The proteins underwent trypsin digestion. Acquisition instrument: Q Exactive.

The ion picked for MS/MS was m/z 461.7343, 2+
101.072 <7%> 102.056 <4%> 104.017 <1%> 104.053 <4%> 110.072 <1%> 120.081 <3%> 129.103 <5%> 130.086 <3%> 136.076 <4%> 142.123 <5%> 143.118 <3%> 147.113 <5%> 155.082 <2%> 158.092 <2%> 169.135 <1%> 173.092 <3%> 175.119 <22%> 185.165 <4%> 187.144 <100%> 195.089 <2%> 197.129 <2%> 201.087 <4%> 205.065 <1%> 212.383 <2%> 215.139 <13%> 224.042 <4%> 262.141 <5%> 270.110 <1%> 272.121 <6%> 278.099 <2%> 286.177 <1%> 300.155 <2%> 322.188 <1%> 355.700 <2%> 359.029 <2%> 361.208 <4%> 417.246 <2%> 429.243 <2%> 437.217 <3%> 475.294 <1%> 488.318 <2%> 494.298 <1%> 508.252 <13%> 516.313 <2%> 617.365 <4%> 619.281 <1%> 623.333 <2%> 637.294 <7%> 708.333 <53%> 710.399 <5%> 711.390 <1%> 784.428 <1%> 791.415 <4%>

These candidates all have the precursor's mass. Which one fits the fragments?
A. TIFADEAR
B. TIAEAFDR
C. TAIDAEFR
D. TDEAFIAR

Choice B (TIAEAFDR).

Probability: 99%
Assigned peaks: y1 (175.119); y3 (437.217); y4 (508.252); y5 (637.294); y6 (708.333); b2 (215.139); b3 (286.177); y1-NH3 (158.092); y5-H2O (619.281); b2-H2O (197.129); a2 (187.144); internal AE-CO (173.092); internal AE (201.087); imm E (102.056); imm F (120.081)